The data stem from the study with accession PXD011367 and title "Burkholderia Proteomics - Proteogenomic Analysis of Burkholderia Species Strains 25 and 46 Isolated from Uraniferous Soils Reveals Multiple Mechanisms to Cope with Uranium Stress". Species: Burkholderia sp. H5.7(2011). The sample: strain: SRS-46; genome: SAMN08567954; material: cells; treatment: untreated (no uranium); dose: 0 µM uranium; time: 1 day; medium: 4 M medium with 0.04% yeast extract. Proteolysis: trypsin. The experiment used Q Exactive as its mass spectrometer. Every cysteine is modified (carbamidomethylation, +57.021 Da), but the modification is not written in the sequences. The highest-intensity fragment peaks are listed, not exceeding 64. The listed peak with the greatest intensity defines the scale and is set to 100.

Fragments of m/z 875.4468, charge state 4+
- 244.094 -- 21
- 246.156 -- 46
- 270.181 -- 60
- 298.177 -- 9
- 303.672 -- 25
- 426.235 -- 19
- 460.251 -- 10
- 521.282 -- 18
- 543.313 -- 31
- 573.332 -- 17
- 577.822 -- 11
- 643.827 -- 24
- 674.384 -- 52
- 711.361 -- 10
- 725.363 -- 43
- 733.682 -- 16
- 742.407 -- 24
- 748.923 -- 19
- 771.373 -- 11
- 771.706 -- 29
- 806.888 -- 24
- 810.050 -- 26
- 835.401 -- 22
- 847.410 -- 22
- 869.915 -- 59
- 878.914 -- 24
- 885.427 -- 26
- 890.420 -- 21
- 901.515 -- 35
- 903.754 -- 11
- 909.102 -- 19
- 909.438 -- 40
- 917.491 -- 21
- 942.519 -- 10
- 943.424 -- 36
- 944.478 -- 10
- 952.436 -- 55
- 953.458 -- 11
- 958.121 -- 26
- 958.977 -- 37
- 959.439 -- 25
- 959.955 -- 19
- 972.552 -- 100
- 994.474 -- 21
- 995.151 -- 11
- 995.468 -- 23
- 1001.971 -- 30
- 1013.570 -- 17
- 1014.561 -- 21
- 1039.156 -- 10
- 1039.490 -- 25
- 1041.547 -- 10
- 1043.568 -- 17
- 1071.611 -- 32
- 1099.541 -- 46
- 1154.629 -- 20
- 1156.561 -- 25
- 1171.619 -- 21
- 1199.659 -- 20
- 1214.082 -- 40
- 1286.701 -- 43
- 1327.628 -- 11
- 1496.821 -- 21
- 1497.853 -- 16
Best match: AHTGLLDHVQVDYYGSM[Oxidation]VPISQVANLTLVDAR
Conf.: very high
Modifications: oxidation on M17; Chemical formula: C154H244N42O49S; Calculated mass: 3497.7613 Da; Mass error: -0.9 ppm; Intensity explained: 48%; Backbone bonds with an ion: 18 of 31; Precursor neutral mass: 3497.758 Da; Residues whose order the peaks leave open: A1-V9, Q10-V11, P19-I20, N25-L26, V29-D30, A31-R32
What each peak is: 246.156 (y2); 298.177 (internal PIS); 426.235 (internal PISQ); 460.251 (y4); 573.332 (y5); 643.827 (b12^2); 674.384 (y6); 725.363 (b13^2); 748.923 (y14^2); 806.888 (b14^2); 810.050 (b22^3); 835.401 (b15^2); 869.915 (b16-H2O^2); 878.914 (b16^2); 901.515 (y8); 943.424 (b17-H2O^2); 944.478 (b9); 952.436 (b17^2); 972.552 (y9); 1001.971 (b18^2); 1071.611 (y10); 1171.619 (b11); 1199.659 (y11); 1286.701 (y12); 1496.821 (y14)